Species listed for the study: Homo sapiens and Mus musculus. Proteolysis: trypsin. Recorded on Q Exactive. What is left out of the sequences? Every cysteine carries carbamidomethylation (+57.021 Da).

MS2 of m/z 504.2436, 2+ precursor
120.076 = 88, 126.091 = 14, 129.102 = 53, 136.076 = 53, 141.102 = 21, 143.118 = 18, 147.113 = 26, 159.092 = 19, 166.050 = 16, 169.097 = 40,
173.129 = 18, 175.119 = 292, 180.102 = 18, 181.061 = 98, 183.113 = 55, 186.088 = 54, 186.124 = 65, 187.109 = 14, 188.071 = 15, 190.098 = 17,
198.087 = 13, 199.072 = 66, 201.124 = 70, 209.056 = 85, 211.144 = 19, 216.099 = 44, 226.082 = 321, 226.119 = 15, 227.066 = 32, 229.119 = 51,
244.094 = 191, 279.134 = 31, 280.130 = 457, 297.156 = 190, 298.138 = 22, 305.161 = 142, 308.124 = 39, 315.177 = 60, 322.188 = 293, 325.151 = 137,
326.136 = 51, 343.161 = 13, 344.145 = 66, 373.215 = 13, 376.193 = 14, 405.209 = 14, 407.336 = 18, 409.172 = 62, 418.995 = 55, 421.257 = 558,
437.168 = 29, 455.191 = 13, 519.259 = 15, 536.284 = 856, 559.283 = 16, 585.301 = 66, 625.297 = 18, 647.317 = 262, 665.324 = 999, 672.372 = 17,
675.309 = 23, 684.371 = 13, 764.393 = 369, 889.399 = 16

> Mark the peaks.
y1	175.119
internal-VE-CO	201.124
a2	216.099
b2-H2O	226.082
b2-NH3	227.066
internal-VE	229.119
b2	244.094
y2-NH3	305.161
y2	322.188
b3-H2O	325.151
b3-NH3	326.136
b3	343.161
internal-VED	344.145
y3	421.257
y4-NH3	519.259
y4	536.284
y5-H2O	647.317
y5	665.324
y6	764.393

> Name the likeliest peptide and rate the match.
ENVEDVFR - almost certain

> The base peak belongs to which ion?
It is y5 at m/z 665.324: the last 5 residues (EDVFR), charge 1+.

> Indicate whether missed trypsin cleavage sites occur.
No missed cleavages.